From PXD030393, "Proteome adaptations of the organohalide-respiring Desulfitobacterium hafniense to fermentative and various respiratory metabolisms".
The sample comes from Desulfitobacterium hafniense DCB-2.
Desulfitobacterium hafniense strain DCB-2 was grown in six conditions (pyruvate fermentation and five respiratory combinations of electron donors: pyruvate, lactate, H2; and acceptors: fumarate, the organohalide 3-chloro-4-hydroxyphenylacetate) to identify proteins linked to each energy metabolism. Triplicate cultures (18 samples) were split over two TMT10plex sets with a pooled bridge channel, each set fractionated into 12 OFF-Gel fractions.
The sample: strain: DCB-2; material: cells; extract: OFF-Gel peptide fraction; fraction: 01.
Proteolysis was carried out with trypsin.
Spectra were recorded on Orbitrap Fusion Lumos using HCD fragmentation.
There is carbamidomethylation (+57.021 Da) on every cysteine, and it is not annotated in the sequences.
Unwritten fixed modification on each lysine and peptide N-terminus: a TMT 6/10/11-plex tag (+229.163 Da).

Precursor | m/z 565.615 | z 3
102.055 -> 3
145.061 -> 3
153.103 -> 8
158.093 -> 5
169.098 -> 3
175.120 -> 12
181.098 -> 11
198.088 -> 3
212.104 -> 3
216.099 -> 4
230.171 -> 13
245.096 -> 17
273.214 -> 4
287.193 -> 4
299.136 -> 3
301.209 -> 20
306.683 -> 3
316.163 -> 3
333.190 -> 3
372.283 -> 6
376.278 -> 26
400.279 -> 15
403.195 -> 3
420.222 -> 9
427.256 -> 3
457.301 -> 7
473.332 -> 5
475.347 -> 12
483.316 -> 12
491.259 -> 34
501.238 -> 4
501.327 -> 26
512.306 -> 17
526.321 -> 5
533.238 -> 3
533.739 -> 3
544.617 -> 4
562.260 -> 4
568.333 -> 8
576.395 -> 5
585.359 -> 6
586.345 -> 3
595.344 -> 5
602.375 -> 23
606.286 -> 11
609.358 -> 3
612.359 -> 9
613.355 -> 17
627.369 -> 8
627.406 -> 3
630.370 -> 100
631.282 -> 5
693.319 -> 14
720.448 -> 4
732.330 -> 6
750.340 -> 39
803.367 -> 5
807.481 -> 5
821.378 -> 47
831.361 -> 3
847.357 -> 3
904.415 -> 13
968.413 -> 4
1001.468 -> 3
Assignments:
102.06  imm E
145.06  int(GS)
158.09  y(1)-NH3
175.12  y(1)
198.09  int(AGS-H2O)
216.10  int(AGS)
230.17  whole tag
245.10  int(PM(+15.99))
287.19  b(1)
316.16  y(3)-NH3
333.19  y(3)
372.28  a(2)
400.28  b(2)
403.20  y(4)-NH3
420.22  y(4)
473.33  a(3)
483.32  b(3)-H2O
491.26  y(5)
501.24  y(11)-CH4SO²⁺
501.33  b(3)
533.24  y(11)²⁺
533.74  y(11)²⁺ M+1
602.38  a(4)
606.29  y(6)
612.36  b(4)-H2O
630.37  b(4)
693.32  y(7)
732.33  y(8)-H2O
750.34  y(8)
803.37  y(9)-H2O
821.38  y(9)
904.42  y(10)-CH4SO
968.41  y(10)
1001.47  y(11)-CH4SO
Best hit: GLTEPM(+15.99)AGSDASGTR
Probability correct: 95%
Also possible: GLTEP(+15.99)MAGSDASGTR, probability 5%
Positional isomers that this scan does not fully resolve.
PTMs: oxidation on M6; Formula: C65[13C]4H116N19[15N]O27S; Intensity explained: 69%; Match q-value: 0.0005; Precursor neutral mass: 1693.823 Da; Termini: one end was not made by the enzyme